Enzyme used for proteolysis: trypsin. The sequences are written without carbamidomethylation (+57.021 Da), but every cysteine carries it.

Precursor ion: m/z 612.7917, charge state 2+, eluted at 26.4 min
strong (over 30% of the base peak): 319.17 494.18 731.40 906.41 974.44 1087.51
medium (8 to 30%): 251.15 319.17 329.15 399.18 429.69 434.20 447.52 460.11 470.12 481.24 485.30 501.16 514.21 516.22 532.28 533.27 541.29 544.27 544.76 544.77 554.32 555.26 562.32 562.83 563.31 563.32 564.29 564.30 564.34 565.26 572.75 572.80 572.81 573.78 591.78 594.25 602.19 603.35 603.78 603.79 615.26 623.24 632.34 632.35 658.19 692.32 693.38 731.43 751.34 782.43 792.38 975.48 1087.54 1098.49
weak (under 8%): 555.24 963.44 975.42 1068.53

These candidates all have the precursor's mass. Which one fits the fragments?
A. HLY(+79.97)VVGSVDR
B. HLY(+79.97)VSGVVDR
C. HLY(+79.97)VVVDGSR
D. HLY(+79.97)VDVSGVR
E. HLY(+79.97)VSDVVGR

(C)

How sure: very strong
Marked peaks: 251.15 b2+, 319.17 y3+, 434.20 y4+, 494.18 b3+, 533.27 y5+, 544.27 y9++, 555.26 LY(+79.97)VV internal, 603.79 parent-H2O++, 632.34 y6+, 692.32 b5+, 731.40 y7+, 906.41 b7+, 963.44 b8+, 974.44 y8+, 1087.51 y9+